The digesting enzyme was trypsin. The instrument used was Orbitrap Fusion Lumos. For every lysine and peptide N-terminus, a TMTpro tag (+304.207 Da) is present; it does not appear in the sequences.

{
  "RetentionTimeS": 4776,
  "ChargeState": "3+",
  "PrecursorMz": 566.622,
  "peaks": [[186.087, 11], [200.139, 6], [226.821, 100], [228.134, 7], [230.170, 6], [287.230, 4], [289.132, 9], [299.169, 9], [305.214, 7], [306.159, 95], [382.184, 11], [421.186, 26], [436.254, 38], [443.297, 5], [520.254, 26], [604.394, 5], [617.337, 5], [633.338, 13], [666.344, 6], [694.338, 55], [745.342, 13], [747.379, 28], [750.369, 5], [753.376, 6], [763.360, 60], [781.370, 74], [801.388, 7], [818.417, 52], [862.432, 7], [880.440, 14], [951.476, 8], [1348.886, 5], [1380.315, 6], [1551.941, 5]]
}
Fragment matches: y2 +MR 306.159, y3 +D 421.186, y4 +V 520.254, y5 +L 633.338, y6 +N 747.379, y7 +A 818.417, b1 +M 436.254, b3 +EQ[Deamidated] 694.338, b4 +S 781.370, b5 +V 880.440, b6 +A 951.476, y2-NH3 289.132, y7-NH3 801.388, b4-H2O 763.360, b5-H2O 862.432, a3 666.344, a4 753.376, AN internal 186.087, NL-CO internal 200.139, NL internal 228.134, ANL internal 299.169, cleaved tag 305.214
Leading candidate: MEQ[Deamidated]SVANLVDMR
Conf.: firm
Chemical formula: C64[13C]7H121N17[15N]2O24S2; Share of listed intensity explained: 77%; Bonds covered: 9 of 11; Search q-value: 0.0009; Observed mass: 1696.844 Da